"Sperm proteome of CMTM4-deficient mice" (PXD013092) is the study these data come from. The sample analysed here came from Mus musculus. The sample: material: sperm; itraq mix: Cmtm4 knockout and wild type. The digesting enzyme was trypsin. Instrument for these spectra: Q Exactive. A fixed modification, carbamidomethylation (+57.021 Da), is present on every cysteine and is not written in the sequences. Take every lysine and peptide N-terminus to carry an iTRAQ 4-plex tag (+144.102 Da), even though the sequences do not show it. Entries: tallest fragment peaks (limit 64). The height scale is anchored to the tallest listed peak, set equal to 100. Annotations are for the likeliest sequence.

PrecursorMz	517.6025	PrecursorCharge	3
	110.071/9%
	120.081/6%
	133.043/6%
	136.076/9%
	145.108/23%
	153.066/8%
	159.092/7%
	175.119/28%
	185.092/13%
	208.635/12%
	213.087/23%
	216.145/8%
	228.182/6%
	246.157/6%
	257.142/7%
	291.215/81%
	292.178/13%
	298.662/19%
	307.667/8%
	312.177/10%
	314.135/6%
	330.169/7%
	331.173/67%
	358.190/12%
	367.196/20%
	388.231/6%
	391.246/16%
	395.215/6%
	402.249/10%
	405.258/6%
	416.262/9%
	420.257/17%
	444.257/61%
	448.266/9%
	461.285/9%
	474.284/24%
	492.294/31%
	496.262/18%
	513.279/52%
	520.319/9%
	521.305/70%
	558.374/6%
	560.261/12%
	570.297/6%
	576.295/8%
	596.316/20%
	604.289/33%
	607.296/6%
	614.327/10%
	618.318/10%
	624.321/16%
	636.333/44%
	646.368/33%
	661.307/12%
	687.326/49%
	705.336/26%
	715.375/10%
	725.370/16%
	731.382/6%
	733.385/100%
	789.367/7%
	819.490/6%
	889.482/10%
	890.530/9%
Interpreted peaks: 291.215 is y1+ +K, 420.257 is y2+ +E, 521.305 is y3+ +T, 636.333 is y4+ +D, 733.385 is y5+ +P, 367.196 is y5++, 216.145 is b1+ +A, 331.173 is b2+ +D, 444.257 is b3+ +I, 604.289 is b4+ +C, 705.336 is b5+ +T, 402.249 is y2-H2O+, 618.318 is y4-H2O+, 715.375 is y5-H2O+, 358.190 is y5-H2O++, 687.326 is b5-H2O+, 416.262 is a3+, 576.295 is a4+, 185.092 is internal-PD-CO, 213.087 is internal-PD, 314.135 is internal-PDT, 133.043 is imm. C(cam), 145.108 is whole tag
Call: ADICTLPDTEK (confidence 0.99)
PTMs: only the fixed ones | Elemental formula: C60[13C]6H111N15[15N]2O23S | Intensity explained: 58% | From protein: Albumin (ALB, P02769) | Residues: 534-544 | Specificity: one end was not made by the enzyme | Stretches of unproven order: none